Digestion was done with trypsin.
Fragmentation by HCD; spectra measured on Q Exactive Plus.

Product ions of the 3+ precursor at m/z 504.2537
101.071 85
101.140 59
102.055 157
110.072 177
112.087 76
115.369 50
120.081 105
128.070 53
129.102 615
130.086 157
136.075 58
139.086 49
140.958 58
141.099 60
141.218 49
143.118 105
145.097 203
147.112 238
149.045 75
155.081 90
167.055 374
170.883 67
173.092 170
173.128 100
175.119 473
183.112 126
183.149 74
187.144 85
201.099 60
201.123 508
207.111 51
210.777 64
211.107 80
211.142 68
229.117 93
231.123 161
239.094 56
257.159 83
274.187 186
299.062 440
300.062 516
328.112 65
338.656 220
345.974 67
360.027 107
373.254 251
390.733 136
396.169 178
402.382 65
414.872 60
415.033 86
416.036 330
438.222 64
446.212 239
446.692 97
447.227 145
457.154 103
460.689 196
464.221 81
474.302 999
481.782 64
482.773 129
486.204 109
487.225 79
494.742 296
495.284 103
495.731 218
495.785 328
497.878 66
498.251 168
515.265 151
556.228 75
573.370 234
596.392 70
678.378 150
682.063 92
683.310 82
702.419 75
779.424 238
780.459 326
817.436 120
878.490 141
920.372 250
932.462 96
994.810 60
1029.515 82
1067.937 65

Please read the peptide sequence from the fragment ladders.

The neutral mass calculated from the precursor m/z 504.2537 and charge 3+ is 1509.739 Da.

y ladder from the C-terminus, baseline water + proton = 19.018:
y1 175.119: +156.101 = R
y2 274.187: +99.068 = V
y3 373.254: +99.067 = V
y4 474.302: +101.048 = T
y5 573.370: +99.068 = V
y6 702.419: +129.049 = E
y7 817.436: +115.017 = D
y8 932.462: +115.026 = D
y9 1029.515: +97.053 = P
Subtracting the last y ion from MH+: 481.23 = residues not identified by this step

Together the steps give [481.23]PDDEVTVVR, with each open stretch written as its mass.

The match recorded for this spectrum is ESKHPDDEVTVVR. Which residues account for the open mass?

The gap of 481.23 is ESKH, calculated 481.228.
Whole peptide: calculated 1509.742 Da, measured 1509.739.

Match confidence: 99%
Assigned peaks: 474.302 [y4]; 175.119 [y1]; 373.254 [y3]; 920.372 [b8-H2O]; 573.370 [y5]; 338.656 [b6-H2O++]; 460.689 [b8-H2O++]; 274.187 [y2]; 396.169 [b7-H2O++]; 110.072 [imm(H)]; 173.092 [b3++]; 498.251 [p-H2O+++]; 102.055 [a1]; 515.265 [y9++]; 817.436 [y7]; 457.154 [internal-PDDE]; 932.462 [y8]; 257.159 [y2-NH3]; 1029.515 [y9]; 464.221 [b4-H2O]; 112.087 [imm(R-NH3)]; 702.419 [y6]; 328.112 [internal-PDD]